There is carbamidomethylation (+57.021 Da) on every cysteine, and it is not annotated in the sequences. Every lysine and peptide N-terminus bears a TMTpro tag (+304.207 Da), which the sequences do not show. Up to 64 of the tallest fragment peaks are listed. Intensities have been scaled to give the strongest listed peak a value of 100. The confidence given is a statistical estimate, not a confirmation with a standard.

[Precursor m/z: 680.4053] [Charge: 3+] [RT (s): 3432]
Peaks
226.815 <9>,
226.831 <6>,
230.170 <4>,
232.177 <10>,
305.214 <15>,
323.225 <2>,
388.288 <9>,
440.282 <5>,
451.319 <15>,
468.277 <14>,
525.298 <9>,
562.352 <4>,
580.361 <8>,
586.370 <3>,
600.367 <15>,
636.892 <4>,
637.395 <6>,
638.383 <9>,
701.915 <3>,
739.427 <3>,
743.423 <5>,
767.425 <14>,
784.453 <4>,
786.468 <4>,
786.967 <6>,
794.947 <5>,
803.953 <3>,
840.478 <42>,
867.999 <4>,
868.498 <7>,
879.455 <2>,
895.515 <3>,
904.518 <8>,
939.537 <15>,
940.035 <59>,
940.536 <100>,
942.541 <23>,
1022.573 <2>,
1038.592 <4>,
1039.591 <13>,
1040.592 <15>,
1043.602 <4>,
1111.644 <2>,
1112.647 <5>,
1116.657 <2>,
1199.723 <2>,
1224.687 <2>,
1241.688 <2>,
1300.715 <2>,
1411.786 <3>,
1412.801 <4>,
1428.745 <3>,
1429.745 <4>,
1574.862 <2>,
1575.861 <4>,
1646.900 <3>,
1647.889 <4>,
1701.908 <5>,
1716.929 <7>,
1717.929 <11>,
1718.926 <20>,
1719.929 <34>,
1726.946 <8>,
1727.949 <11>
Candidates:
- YGIEKPYEK [0.99]
Mods: only the fixed ones
Calculated mass: 2038.1921 Da
Precursor mass error: +1.0 ppm
Cleavages seen: 8 of 8
Neutral mass: 2038.194 Da
Order not shown by the fragments: none
Peak annotations: 451.319 [y_1 +K], 580.361 [y_2 +E], 743.423 [y_3 +Y], 840.478 [y_4 +P], 636.892 [y_5++ +K], 786.468 [y_8++ +GIE], 468.277 [b_1 +Y], 525.298 [b_2 +G], 638.383 [b_3 +I], 767.425 [b_4 +E], 1199.723 [b_5 +K], 600.367 [b_5++], 794.947 [b_8++ +PYE], 562.352 [y_2-H2O], 440.282 [a_1], 739.427 [a_4], 305.214 [cleaved tag], 637.395 [y_5++ isotope], 786.967 [y_8++ isotope]

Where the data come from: The peptides result from digestion with trypsin. Analysis was carried out on Orbitrap Fusion Lumos.